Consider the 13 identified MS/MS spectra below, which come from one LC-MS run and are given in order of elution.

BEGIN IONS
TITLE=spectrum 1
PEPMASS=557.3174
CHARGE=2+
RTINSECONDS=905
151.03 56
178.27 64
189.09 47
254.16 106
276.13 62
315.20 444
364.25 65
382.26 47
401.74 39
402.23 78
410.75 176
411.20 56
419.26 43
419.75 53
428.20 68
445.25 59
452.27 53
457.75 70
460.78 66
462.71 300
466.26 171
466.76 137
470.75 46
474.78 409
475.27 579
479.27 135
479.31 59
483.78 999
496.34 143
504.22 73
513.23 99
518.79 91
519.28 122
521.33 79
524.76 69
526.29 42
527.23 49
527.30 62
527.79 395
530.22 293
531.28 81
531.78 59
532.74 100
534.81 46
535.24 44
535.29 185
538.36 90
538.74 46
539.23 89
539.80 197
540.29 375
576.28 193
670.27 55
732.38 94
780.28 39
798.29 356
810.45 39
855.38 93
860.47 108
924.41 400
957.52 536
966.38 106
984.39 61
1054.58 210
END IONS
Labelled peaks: y5 = 576.28, y6 +R = 732.38, y7 +K = 860.47, y8 +P = 957.52, y8++ = 479.27, b2 +RP = 254.16, b3 +K = 382.26, b4 +R = 538.36, b7++ +PAN = 410.75, b8++ +Q = 474.78, y2-H2O = 276.13, y8-NH3++ = 470.75, b3-H2O = 364.25, b4-NH3 = 521.33, b7-H2O++ = 401.74, b7-NH3++ = 402.23, b8-NH3++ = 466.26, int(PANQ) = 411.20, int(PKRP) = 479.31
Peptide: RPKRPANQF (0.99)

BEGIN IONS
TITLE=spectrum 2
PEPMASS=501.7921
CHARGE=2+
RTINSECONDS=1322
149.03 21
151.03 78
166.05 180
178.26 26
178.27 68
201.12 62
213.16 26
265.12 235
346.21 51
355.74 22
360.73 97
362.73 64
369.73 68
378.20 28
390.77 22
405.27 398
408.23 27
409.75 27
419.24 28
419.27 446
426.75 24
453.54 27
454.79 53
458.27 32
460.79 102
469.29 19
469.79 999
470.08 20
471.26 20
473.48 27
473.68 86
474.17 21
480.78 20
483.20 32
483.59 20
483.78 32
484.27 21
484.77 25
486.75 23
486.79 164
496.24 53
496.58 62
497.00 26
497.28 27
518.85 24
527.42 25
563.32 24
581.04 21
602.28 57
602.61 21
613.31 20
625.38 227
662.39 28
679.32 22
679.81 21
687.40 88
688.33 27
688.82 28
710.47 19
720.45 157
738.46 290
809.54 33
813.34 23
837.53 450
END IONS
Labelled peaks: y1 +M[Oxidation] = 166.05, y2 +V = 265.12, y3 +I = 378.20, y5 +GK = 563.32, y6 +V = 662.39, y7++ +R = 409.75, y8++ +P = 458.27, b5 = 497.28, b6 +K = 625.38, b7 +I = 738.46, b7++ = 369.73, b8 +V = 837.53, b8++ = 419.27, y2-CH4SO = 201.12, b7-H2O = 720.45, b7-H2O++ = 360.73, a7 = 710.47, a8 = 809.54, precursor-CH4SO++ = 469.79, int(IV) = 213.16
Peptide: SPRVGKIVM[Oxidation] (0.99)

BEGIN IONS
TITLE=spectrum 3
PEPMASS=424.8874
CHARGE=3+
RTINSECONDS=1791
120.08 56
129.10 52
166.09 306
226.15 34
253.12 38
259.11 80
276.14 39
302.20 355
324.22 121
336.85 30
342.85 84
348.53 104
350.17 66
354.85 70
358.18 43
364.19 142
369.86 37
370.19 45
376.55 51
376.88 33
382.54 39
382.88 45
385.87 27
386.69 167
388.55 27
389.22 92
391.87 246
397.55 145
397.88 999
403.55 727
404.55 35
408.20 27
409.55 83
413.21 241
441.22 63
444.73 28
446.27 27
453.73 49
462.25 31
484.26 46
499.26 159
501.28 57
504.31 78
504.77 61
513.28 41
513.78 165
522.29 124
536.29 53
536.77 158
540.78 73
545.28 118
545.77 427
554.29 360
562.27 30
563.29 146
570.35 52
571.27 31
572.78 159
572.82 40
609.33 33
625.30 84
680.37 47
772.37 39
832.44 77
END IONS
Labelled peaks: y5 = 625.30, y6 +F = 772.37, y6++ = 386.69, y8++ +PK = 499.26, y9++ +M[Oxidation] = 572.78, b2 +KM[Oxidation] = 276.14, b4 +PK = 501.28, y9-CH4SO++ = 540.78, b2-NH3 = 259.11, b4-NH3 = 484.26, precursor-CH4SO+++ = 403.55, immonium F = 120.08
Peptide: KM[Oxidation]PKFKMPSY (0.90)

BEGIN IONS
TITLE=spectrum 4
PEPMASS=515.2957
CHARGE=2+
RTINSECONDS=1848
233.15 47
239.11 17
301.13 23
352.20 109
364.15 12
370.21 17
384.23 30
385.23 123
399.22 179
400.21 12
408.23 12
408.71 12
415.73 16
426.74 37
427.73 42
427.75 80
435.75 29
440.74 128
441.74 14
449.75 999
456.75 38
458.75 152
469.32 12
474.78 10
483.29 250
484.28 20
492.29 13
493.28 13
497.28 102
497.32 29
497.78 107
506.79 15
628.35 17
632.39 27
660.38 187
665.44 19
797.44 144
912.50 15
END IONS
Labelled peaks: y2 +TI = 233.15, y3 +H = 370.21, b4 = 384.23, b5 +I = 497.32, b6 +Y = 660.38, b7 +H = 797.44, b7++ = 399.22, b8++ +T = 449.75, y3-H2O = 352.20, y5-H2O = 628.35, y8-H2O = 912.50, y8-H2O++ = 456.75, b8-H2O++ = 440.74, a5 = 469.32, a6 = 632.39, int(HT) = 239.11, int(YH) = 301.13
Peptide: VGARIYHTI (0.99)

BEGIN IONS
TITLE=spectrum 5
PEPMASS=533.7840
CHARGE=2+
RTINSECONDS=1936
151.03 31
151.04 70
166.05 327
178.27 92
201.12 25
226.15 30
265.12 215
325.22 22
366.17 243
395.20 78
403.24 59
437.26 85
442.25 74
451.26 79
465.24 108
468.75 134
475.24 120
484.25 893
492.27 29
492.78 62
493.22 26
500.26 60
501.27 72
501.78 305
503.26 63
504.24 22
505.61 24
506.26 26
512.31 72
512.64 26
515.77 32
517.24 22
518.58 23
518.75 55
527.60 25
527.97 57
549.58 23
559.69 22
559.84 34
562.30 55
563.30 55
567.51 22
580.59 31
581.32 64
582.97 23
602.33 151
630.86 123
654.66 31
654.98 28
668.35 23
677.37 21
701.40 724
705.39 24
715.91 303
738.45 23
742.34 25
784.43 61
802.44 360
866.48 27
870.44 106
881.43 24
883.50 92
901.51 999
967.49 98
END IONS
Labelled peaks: y1 +M[Oxidation] = 166.05, y2 +V = 265.12, y3 +T = 366.17, y4 +V = 465.24, y6 +NY = 742.34, y7 +K = 870.44, y8 +P = 967.49, y8++ = 484.25, b3 +VPK = 325.22, b5 +NY = 602.33, b6 +V = 701.40, b7 +T = 802.44, b8 +V = 901.51, b8++ = 451.26, y2-CH4SO = 201.12, y8-H2O++ = 475.24, b7-H2O = 784.43, b8-H2O = 883.50, b8-H2O++ = 442.25, precursor-CH4SO++ = 501.78, int(PK) = 226.15
Peptide: VPKNYVTVM[Oxidation] (0.99)

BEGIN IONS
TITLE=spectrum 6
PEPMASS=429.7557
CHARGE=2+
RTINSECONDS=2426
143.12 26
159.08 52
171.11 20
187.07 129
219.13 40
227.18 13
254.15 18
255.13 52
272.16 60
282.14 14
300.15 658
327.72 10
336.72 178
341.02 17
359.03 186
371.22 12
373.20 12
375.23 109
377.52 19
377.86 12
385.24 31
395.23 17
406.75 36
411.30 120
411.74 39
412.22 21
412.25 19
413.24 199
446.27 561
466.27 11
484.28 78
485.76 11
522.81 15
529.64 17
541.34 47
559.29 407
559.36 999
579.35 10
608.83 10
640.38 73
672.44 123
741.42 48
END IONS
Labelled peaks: y2 +TV = 219.13, y3 +R = 375.23, y4 +A = 446.27, y5 +L = 559.36, y6 +I = 672.44, y6++ = 336.72, b2 +DA = 187.07, b3 +I = 300.15, b4 +L = 413.24, b5 +A = 484.28, b6 +R = 640.38, b7 +T = 741.42, b7++ = 371.22, y5-H2O = 541.34, y6-H2O++ = 327.72, b3-H2O = 282.14, b4-H2O = 395.23, b5-H2O = 466.27, a2 = 159.08, a3 = 272.16, a4 = 385.24, int(IL) = 227.18
Peptide: DAILARTV (0.99)

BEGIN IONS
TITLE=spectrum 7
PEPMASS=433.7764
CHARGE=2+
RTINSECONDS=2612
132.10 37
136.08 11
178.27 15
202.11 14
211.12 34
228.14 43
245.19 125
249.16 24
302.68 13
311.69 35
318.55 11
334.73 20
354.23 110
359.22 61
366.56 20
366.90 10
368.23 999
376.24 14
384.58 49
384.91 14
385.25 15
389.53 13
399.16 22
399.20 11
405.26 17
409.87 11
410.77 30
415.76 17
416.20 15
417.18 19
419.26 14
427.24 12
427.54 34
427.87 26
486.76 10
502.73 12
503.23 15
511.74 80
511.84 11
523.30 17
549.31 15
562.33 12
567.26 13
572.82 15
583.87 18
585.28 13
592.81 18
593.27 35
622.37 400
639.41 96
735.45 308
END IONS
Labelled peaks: y1 +L = 132.10, y2 +I = 245.19, y6 = 639.41, b2 +AR = 228.14, b5 +PPT = 523.30, b6 +V = 622.37, b6++ = 311.69, b7 +I = 735.45, b7++ = 368.23, b2-NH3 = 211.12, b6-H2O++ = 302.68, b7-H2O++ = 359.22
Peptide: ARPPTVIL (0.95)

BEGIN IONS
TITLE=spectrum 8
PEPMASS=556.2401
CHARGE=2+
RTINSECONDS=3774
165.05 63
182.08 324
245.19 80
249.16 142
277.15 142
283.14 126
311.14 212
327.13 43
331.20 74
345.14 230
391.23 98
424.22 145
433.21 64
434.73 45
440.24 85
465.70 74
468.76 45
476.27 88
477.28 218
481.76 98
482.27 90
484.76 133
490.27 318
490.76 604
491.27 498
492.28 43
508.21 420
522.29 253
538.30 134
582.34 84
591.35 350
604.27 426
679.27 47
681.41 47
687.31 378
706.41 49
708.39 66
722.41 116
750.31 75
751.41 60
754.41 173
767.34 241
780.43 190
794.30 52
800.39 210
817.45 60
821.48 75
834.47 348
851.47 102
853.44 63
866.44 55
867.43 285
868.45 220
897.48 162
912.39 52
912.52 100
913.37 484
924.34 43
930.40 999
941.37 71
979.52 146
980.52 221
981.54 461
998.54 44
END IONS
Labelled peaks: y1 +Y = 182.08, y2 +Y = 345.14, y3 +Y = 508.21, y5 +GN = 679.27, y6 +D = 794.30, y7 +F = 941.37, b4 = 433.21, b6 +GN = 604.27, b7 +Y = 767.34, b8 +Y = 930.40, y2-H2O = 327.13, y7-NH3 = 924.34, b7-NH3 = 750.31, b8-H2O = 912.39, b8-NH3 = 913.37
Peptide: AVFDGNYYY (0.99)
Likely interfering peptide: KYVTVYNLI/2 at m/z 556.82, with y2 = 245.19, b3 = 391.23, b4 = 492.28, y4 = 522.29, b5 = 591.35, y6 = 722.41, b6 = 754.41, y7 = 821.48, b7 = 868.45, b8 = 981.54

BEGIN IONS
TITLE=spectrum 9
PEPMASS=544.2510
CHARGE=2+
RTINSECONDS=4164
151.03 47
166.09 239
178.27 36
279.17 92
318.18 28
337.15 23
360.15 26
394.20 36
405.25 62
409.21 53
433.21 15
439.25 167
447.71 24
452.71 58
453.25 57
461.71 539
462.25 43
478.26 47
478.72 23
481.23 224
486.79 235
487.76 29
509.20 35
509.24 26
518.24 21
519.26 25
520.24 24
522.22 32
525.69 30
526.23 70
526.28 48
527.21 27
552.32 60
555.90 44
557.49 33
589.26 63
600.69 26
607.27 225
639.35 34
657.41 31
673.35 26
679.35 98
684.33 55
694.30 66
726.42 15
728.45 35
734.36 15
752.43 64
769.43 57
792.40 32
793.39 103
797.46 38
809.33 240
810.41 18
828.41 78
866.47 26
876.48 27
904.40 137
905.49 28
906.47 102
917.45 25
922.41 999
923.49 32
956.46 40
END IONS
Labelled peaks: y1 +F = 166.09, y2 +L = 279.17, y3 +D = 394.20, y4 +S = 481.23, b5 = 607.27, b6 +S = 694.30, b7 +D = 809.33, b8 +L = 922.41, b5-H2O = 589.26, b8-H2O = 904.40
Peptide: QYESVSDLF (0.99)

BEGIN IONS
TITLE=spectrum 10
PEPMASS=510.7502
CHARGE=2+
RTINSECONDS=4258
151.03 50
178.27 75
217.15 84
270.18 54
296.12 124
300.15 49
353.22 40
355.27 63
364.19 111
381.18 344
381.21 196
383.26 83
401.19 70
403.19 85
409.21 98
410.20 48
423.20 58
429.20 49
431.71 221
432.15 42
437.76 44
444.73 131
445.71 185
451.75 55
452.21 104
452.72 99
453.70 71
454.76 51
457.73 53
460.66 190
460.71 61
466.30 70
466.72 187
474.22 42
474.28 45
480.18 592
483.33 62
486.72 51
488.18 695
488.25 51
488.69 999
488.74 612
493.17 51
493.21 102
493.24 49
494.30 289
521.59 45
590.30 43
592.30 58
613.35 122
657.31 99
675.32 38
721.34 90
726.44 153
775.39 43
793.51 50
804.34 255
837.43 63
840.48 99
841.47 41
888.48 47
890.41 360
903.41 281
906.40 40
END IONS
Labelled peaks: y2 +VV = 217.15, y3 +M[Oxidation] = 364.19, y5 +DL = 592.30, y6 +E = 721.34, b3 +DAI = 300.15, b4 +E = 429.20, b6 +DL = 657.31, b7 +M[Oxidation] = 804.34, b8 +V = 903.41, y8-CH4SO = 841.47
Peptide: DAIEDLM[Oxidation]VV (0.90)

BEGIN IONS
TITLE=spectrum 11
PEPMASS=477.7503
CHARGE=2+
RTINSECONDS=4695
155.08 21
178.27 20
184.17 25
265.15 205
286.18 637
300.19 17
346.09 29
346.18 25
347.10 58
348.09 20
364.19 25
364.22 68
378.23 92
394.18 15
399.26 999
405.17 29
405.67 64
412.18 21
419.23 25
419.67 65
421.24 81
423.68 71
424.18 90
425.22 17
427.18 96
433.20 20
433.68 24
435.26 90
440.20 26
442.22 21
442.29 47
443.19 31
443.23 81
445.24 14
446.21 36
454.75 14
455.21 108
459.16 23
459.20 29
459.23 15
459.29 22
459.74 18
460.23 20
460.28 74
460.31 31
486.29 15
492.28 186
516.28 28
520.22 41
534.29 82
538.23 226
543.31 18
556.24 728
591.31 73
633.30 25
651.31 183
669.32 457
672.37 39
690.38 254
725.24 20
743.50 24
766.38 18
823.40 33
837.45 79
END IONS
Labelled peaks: y3 +PGL = 286.18, y4 +L = 399.26, y5 +S = 486.29, y6 +G = 543.31, y7 +F = 690.38, b3 +YTF = 412.18, b5 +GS = 556.24, b6 +L = 669.32, b7 +P = 766.38, b8 +G = 823.40, y7-H2O = 672.37, b3-H2O = 394.18, b5-H2O = 538.23, b6-H2O = 651.31, int(PG) = 155.08
Peptide: YTFGSLPGL (0.99)

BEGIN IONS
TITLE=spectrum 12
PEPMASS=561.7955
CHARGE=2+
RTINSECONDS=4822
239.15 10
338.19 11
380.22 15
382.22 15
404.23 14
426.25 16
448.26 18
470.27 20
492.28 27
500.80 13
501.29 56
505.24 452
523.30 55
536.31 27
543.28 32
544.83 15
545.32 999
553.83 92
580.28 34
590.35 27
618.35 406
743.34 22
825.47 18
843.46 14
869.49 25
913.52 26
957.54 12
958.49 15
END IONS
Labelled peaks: y4 = 505.24, b5 = 618.35, b7 +PQ = 843.46, a5 = 590.35
Peptide: IYLDLPQNF (0.90)

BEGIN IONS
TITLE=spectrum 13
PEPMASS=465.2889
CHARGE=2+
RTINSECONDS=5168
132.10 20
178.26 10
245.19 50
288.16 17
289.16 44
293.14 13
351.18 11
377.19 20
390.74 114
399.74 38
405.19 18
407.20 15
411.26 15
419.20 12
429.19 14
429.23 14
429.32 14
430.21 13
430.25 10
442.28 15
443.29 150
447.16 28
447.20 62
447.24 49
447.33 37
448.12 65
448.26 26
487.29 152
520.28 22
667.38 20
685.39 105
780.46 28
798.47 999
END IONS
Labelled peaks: y1 +I = 132.10, y2 +L = 245.19, y4 +PT = 443.29, b4 = 487.29, b6 +PT = 685.39, b7 +L = 798.47, b6-H2O = 667.38, b7-H2O = 780.46
Peptide: IPYIPTLI (0.90)

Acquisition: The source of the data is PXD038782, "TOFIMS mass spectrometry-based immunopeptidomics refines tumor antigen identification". The sample material stems from Homo sapiens. Sample details: extract: HLA ligand immunoaffinity purification; method: Orbitrap Fusion Lumos DDA. The peptides were not produced by a protease digestion step. The technique used to fragment the peptides was CID.